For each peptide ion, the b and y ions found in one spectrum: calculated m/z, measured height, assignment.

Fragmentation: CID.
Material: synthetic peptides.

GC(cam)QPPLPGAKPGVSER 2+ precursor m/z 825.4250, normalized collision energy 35
304.162 2 y_2
346.118 9 b_3
391.194 21 y_3
422.238 3 y_8^2
443.171 12 b_4
490.262 4 y_4
499.275 30 y_10^2
540.224 10 b_5
547.283 12 y_5
552.287 3 b_11^2
555.817 11 y_11^2
604.343 36 y_12^2
630.332 15 b_13^2
644.336 244 y_6
652.870 999 y_13^2
653.308 999 b_6
716.899 18 y_14^2
738.369 7 b_15^2
750.360 24 b_7
772.431 86 y_7
796.914 21 y_15^2
807.382 225 b_8
843.468 15 y_8
878.419 45 b_9
900.490 17 y_9
997.543 448 y_10
1006.514 28 b_10
1103.567 6 b_11
1110.627 16 y_11
1160.588 3 b_12
1207.679 93 y_12
1259.656 29 b_13
1304.732 145 y_13
1346.688 3 b_14
1432.791 3 y_14
1475.731 19 b_15

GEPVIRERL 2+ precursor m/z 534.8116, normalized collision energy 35
187.071 9 b_2
284.124 6 b_3
287.177 8 y_4^2
288.203 60 y_2
343.719 6 y_5^2
383.193 8 b_4
393.253 4 y_6^2
417.246 24 y_3
441.780 999 y_7^2
469.264 97 b_8^2
496.277 9 b_5
506.301 4 y_8^2
573.347 9 y_4
652.378 21 b_6
686.431 6 y_5
781.420 83 b_7
785.499 3 y_6
882.552 7 y_7
937.521 1 b_8
1011.595 1 y_8

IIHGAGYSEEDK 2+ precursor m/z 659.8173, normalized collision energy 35
227.175 3 b_2
262.140 26 y_2
364.234 98 b_3
385.664 1 y_6^2
391.182 9 y_3
421.256 14 b_4
464.730 8 b_9^2
478.204 1 y_9^2
492.293 42 b_5
520.225 9 y_4
529.251 1 b_10^2
546.733 999 y_10^2
549.314 12 b_6
586.765 4 b_11^2
603.275 59 y_11^2
607.257 31 y_5
712.378 19 b_7
770.320 17 y_6
799.410 5 b_8
827.342 87 y_7
898.379 65 y_8
928.452 18 b_9
955.400 277 y_9
1057.495 41 b_10
1092.459 97 y_10
1172.522 25 b_11
1205.543 2 y_11

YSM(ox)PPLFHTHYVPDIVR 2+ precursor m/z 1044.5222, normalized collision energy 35
387.271 150 y_3
398.138 7 b_3
495.191 2 b_4
495.231 2 b_8^2
502.298 10 y_4
545.755 2 b_9^2
550.298 2 y_9^2
592.244 15 b_5
599.351 314 y_5
614.284 2 b_10^2
692.362 11 y_11^2
695.816 2 b_11^2
698.420 131 y_6
705.328 15 b_6
745.350 4 b_12^2
748.904 9 y_12^2
797.430 35 y_13^2
845.957 999 y_14^2
851.390 5 b_14^2
852.396 35 b_7
861.483 122 y_7
907.932 9 b_15^2
957.466 7 b_16^2
962.991 20 y_16^2
989.455 45 b_8
998.542 140 y_8
1090.503 30 b_9
1099.589 142 y_9
1227.562 34 b_10
1236.648 223 y_10
1383.717 93 y_11
1390.625 63 b_11
1489.693 143 b_12
1496.801 13 y_12
1586.746 3 b_13
1593.854 42 y_13
1690.906 49 y_14
1701.773 66 b_14
1814.857 6 b_15
1913.925 20 b_16

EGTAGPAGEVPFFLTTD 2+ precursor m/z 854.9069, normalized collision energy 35
288.119 14 b_3
336.140 94 y_3
359.156 64 b_4
416.178 114 b_5
449.224 54 y_4
513.230 12 b_6
584.267 176 b_7
596.293 80 y_5
641.289 90 b_8
743.361 41 y_6
770.332 549 b_9
840.414 999 y_7
869.400 978 b_10
939.482 165 y_8
966.453 55 b_11
1068.525 35 y_9
1113.521 525 b_12
1125.546 160 y_10
1260.589 712 b_13
1293.636 94 y_12
1350.658 126 y_13
1373.674 835 b_14
1421.695 11 y_14
1474.721 79 b_15

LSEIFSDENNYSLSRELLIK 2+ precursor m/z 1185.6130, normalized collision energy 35
330.166 19 b_3
373.281 125 y_3
443.250 124 b_4
486.365 279 y_4
590.318 129 b_5
611.364 12 y_10^2
615.408 91 y_5
668.385 39 y_11^2
677.350 41 b_6
725.407 58 y_12^2
771.509 246 y_6
789.928 473 y_13^2
792.377 184 b_7
847.441 111 y_14^2
858.541 560 y_7
878.413 75 b_15^2
890.957 203 y_15^2
921.420 97 b_8
942.934 133 b_16^2
964.492 719 y_16^2
971.625 346 y_8
999.476 396 b_17^2
1035.463 138 b_9
1056.018 183 b_18^2
1058.657 832 y_9
1129.071 154 y_19^2
1149.506 167 b_10
1221.720 358 y_10
1312.569 191 b_11
1335.763 320 y_11
1399.601 49 b_12
1449.806 551 y_12
1512.685 54 b_13
1578.849 999 y_13
1599.717 34 b_14
1693.875 250 y_14
1755.818 147 b_15
1780.908 423 y_15
1884.861 235 b_16
1927.976 241 y_16
1997.945 272 b_17

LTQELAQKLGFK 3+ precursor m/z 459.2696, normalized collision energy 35
147.113 4 y_1
215.139 111 b_2
294.181 2 y_2
296.694 5 y_5^2
343.198 5 b_3
351.203 24 y_3
360.724 2 y_6^2
396.242 35 y_7^2
452.784 20 y_8^2
464.287 5 y_4
472.240 7 b_4
513.303 8 b_9^2
517.306 124 y_9^2
541.814 3 b_10^2
581.335 999 y_10^2
585.324 12 b_5
592.382 5 y_5
615.348 2 b_11^2
631.859 233 y_11^2
656.361 2 b_6
720.440 6 y_6
784.420 4 b_7
791.477 2 y_7
904.561 5 y_8
912.515 2 b_8
1025.599 1 b_9
1033.604 1 y_9

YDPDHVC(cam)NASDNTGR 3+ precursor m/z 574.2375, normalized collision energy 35
175.119 1 y_1
232.140 3 y_2
279.098 133 b_2
281.633 1 y_5^2
325.149 11 y_6^2
333.188 10 y_3
360.667 5 y_7^2
364.156 1 b_6^2
376.150 3 b_3
417.689 6 y_8^2
444.171 19 b_7^2
447.231 46 y_4
491.177 7 b_4
497.704 20 y_9^2
501.193 30 b_8^2
536.711 93 b_9^2
547.238 14 y_10^2
562.258 138 y_5
580.227 1 b_10^2
615.768 31 y_11^2
628.236 10 b_5
637.741 17 b_11^2
649.290 181 y_6
673.281 7 y_12^2
694.762 7 b_12^2
720.327 23 y_7
721.807 999 y_13^2
727.305 16 b_6
745.286 5 b_13^2
773.797 2 b_14^2
779.321 53 y_14^2
834.370 17 y_8
887.335 11 b_7
994.401 4 y_9
1001.378 6 b_8
1072.415 6 b_9
1093.469 2 y_10
1159.447 1 b_10
1230.528 1 y_11
1274.474 1 b_11

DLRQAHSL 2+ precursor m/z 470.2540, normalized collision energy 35
132.102 1 y_1
214.119 1 y_4^2
219.134 132 y_2
229.118 9 b_2
278.148 1 y_5^2
292.661 1 b_5^2
385.219 30 b_3
404.707 999 b_7^2
412.741 957 y_7^2
427.230 12 y_4
513.278 31 b_4
555.289 17 y_5
584.315 187 b_5
711.390 25 y_6
721.374 238 b_6
808.406 5 b_7
824.474 1 y_7

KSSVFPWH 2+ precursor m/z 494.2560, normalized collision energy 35
156.077 408 y_1
216.134 71 b_2
275.155 5 b_5^2
293.642 14 y_4^2
303.166 12 b_3
323.682 10 b_6^2
342.156 96 y_2
343.176 24 y_5^2
386.692 15 y_6^2
402.235 112 b_4
430.208 13 y_7^2
439.209 682 y_3
549.303 253 b_5
586.277 438 y_4
646.356 63 b_6
685.346 104 y_5
772.378 398 y_6
832.435 731 b_7
859.410 999 y_7

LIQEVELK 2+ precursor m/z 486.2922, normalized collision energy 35
147.113 10 y_1
227.175 235 b_2
260.197 65 y_2
355.234 76 b_3
373.208 147 y_6^2
389.239 40 y_3
429.750 30 y_7^2
583.345 27 b_5
617.350 165 y_5
712.388 51 b_6
745.409 999 y_6
825.472 31 b_7
858.493 19 y_7

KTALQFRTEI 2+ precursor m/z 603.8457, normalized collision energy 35
230.150 56 b_2
261.145 9 y_2
301.187 21 b_3
333.184 3 y_5^2
345.203 4 b_6^2
362.192 12 y_3
397.214 42 y_6^2
414.271 98 b_4
423.253 33 b_7^2
453.756 21 y_7^2
473.777 70 b_8^2
489.274 20 y_8^2
518.293 185 y_4
538.298 947 b_9^2
539.798 78 y_9^2
542.330 58 b_5
665.362 492 y_5
689.398 52 b_6
793.420 605 y_6
845.499 83 b_7
906.504 340 y_7
946.547 30 b_8
977.541 786 y_8
1075.589 21 b_9
1078.589 999 y_9

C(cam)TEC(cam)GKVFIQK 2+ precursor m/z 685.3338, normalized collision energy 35
262.086 195 b_2
275.171 303 y_2
388.255 337 y_3
391.128 229 b_3
410.258 30 y_7^2
490.273 206 y_8^2
491.710 82 b_8^2
535.324 890 y_4
548.252 105 b_9^2
551.159 161 b_4
554.795 382 y_9^2
605.318 311 y_10^2
608.180 116 b_5
612.281 195 b_10^2
634.392 665 y_5
736.275 243 b_6
762.487 150 y_6
819.509 830 y_7
835.344 542 b_7
979.539 866 y_8
982.412 552 b_8
1095.496 999 b_9
1108.582 556 y_9
1209.630 22 y_10
1223.555 566 b_10

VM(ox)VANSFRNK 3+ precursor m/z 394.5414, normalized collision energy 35
131.081 1 y_2^2
147.113 8 y_1
209.132 1 y_3^2
247.111 172 b_2
261.156 3 y_2
282.666 5 y_4^2
326.182 18 y_5^2
346.180 41 b_3
383.204 90 y_6^2
417.217 17 b_4
417.257 17 y_3
418.722 254 y_7^2
461.234 13 b_8^2
468.257 999 y_8^2
518.256 22 b_9^2
531.260 6 b_5
541.774 403 y_9^2
564.325 8 y_4
618.292 5 b_6
651.357 14 y_5
765.360 7 b_7
765.400 7 y_6
836.437 4 y_7
921.461 1 b_8